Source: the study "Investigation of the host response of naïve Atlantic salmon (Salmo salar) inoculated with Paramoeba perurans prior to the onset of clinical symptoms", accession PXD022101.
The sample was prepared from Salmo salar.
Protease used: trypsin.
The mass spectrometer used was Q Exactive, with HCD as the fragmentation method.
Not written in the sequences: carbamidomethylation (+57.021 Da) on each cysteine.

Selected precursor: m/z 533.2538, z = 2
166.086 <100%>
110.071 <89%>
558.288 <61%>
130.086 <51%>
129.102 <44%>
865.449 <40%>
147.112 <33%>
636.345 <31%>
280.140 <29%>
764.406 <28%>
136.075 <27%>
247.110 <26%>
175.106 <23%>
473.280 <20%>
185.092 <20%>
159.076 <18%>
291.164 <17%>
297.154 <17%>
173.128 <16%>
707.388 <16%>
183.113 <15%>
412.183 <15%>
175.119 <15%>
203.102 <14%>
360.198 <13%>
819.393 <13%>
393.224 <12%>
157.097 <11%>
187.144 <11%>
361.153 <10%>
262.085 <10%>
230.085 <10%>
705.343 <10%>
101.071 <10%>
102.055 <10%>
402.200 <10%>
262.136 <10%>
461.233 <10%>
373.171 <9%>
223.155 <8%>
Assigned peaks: 147.11 y1 +K, 262.14 y2 +D, 461.23 y4 +AQ, 558.29 y5 +P, 705.34 y6 +F, 819.39 y7 +N, 247.11 b2 +VM[+15.9949], 361.15 b3 +N, 129.10 y1-H2O, 130.09 y1-NH3, 373.17 y3-NH3, 183.11 b2-CH4SO, 297.15 b3-CH4SO, 412.18 int. PAQD, 101.07 imm. Q
Proposed sequence: VM[+15.9949]NFPAQDK
Chance of being right: 0.99
Molecular formula: C46H72N12O15S | Backbone bonds with an ion: 6 of 8 | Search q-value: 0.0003 | Protein match: LOW QUALITY PROTEIN: complement C3 (LOC106586139, A0A1S3PMF1) | Taxon: Salmo salar | Order not shown by the fragments: V1-M2, A6-Q7